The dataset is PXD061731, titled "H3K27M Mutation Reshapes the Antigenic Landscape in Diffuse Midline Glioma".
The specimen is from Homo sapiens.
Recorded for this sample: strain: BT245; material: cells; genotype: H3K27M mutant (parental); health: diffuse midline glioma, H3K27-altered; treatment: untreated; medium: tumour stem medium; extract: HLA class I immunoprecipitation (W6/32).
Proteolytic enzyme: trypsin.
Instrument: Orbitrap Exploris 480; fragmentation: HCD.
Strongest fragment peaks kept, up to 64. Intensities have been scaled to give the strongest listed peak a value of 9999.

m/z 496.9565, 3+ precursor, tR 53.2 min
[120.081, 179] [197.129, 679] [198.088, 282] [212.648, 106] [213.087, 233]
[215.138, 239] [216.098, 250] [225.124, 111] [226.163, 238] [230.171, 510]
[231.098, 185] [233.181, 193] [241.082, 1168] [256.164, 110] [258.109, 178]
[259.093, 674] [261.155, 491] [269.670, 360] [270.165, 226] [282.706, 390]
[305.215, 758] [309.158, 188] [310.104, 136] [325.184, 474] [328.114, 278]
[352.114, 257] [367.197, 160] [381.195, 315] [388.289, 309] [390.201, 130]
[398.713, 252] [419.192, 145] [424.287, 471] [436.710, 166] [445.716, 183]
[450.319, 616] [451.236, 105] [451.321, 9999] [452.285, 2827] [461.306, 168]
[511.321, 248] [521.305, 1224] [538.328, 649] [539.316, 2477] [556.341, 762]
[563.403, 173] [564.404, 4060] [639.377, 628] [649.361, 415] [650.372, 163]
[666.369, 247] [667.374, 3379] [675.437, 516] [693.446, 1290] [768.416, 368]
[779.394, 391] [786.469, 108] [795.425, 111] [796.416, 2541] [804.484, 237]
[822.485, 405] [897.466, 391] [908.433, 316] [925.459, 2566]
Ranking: {"(tmtpro)-FSQEEIK(tmtpro)": "95%"}
Molecular formula: C55[13C]14H111N11[15N]4O20
Monoisotopic mass: 1487.8481 Da
Share of listed intensity explained: 81%
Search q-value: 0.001
Neutral mass: 1487.848 Da
Order not fixed by the main ion series: none
Explained peaks: y1 = 451.321; y1^2 = 226.163; y2 = 564.404; y2^2 = 282.706; y3 = 693.446; y4 = 822.485; b1 = 452.285; b2 = 539.316; b3 = 667.374; b4 = 796.416; b5 = 925.459; y3-H2O = 675.437; y4-H2O = 804.484; b2-H2O = 521.305; b3-H2O = 649.361; b4-NH3 = 779.394; b5-NH3 = 908.433; a1 = 424.287; a2 = 511.321; a3 = 639.377; a4 = 768.416; a5 = 897.466; internal SQ-H2O = 198.088; internal SQ = 216.098; internal EE-CO = 231.098; internal EE-H2O = 241.082; internal QE = 258.109; internal EE = 259.093; imm. F = 120.081; cleaved tag = 305.215; b3-H2O M+1 = 650.372